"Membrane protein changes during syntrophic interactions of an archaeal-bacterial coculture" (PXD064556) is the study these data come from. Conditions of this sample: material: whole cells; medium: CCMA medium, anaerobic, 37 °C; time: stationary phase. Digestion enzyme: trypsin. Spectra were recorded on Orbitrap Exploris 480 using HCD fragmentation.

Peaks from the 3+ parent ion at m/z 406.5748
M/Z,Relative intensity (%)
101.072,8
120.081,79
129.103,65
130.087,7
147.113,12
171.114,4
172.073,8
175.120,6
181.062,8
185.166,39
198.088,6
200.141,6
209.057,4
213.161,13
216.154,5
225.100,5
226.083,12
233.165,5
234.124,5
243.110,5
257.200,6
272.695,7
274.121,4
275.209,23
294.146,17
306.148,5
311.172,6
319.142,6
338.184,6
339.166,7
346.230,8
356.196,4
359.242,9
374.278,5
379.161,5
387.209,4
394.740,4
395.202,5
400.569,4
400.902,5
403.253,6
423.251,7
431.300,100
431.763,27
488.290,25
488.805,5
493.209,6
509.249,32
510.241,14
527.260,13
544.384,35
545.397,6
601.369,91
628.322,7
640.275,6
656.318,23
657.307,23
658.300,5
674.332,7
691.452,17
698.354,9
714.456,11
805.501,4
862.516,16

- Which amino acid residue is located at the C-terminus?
  K, lysine.

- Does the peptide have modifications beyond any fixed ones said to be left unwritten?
  No, none to report.

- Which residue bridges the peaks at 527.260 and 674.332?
  It works out to 147.072, which fits phenylalanine (F) (residue mass 147.068).

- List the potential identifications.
  QNLGNFLGVKK - near certain

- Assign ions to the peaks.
  147.113,y1
275.209,y2
374.278,y3
431.300,y4
216.154,y4(2+)
544.384,y5
272.695,y5(2+)
691.452,y6
346.230,y6(2+)
805.501,y7
403.253,y7(2+)
862.516,y8
431.763,y8(2+)
243.110,b2
356.196,b3
527.260,b5
674.332,b6
129.103,y1-H2O
130.087,y1-NH3
257.200,y2-H2O
394.740,y7-NH3(2+)
423.251,y8-NH3(2+)
225.100,b2-H2O
226.083,b2-NH3
338.184,b3-H2O
339.166,b3-NH3
395.202,b4-H2O
509.249,b5-H2O
656.318,b6-H2O
657.307,b6-NH3
101.072,a1
400.569,precursor-H2O(3+)
400.902,precursor-NH3(3+)
171.114,internal-LG
172.073,internal-GN
319.142,internal-GNF
120.081,Imm-F

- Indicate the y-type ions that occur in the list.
  y1, y2, y3, y4, y5, y6, y7 and y8.

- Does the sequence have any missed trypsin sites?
  1 altogether: after K10.

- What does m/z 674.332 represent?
  m/z 674.332: b6, the first 6 residues (QNLGNF), charge 1+.